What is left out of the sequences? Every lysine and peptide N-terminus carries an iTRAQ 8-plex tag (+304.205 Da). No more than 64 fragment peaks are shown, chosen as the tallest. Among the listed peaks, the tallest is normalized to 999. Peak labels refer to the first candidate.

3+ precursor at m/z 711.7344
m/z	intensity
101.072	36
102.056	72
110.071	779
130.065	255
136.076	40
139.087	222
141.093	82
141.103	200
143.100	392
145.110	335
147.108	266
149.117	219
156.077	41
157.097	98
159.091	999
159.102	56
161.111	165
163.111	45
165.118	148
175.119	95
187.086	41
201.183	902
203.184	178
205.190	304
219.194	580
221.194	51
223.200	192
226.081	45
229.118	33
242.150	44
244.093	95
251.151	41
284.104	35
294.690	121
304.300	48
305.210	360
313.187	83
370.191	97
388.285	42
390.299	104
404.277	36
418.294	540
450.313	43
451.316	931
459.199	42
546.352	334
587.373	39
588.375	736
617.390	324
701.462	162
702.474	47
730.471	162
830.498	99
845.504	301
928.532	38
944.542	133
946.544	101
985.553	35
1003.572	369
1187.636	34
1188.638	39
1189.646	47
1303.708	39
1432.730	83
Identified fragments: 451.316: y_1+, 588.375: y_2+, 294.690: y_2++, 701.462: y_3+, 830.498: y_4+, 944.542: y_5+, 1187.636: y_7+, 418.294: b_1+, 546.352: b_2+, 617.390: b_3+, 730.471: b_4+, 845.504: b_5+, 946.544: b_6+, 1003.572: b_7+, 1189.646: b_8+, 1432.730: b_10+, 928.532: b_6-H2O+, 985.553: b_7-H2O+, 390.299: a_1+, 702.474: a_4+, 226.081: int(NE-H2O), 229.118: int(LD), 244.093: int(NE), 251.151: int(LH), 313.187: int(QAL), 459.199: int(TGWN), 101.072: Q immonium, 102.056: E immonium, 110.071: H immonium, 159.091: W immonium, 305.210: cleaved tag, 1188.638: y_7+ isotope
Potential peptides:
- LQALDTGWNELHK - 0.99
Modified residues: only the fixed ones; Elemental formula: C82[13C]14H153N25[15N]2O27; Monoisotopic mass: 2132.1840 Da; Precursor error: -1.2 ppm; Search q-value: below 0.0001; Residues the ladder does not order: none

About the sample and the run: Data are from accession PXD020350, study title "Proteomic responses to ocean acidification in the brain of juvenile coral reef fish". Sample organism: Acanthochromis polyacanthus. The proteins underwent trypsin digestion. The experiment used Q Exactive HF as its mass spectrometer.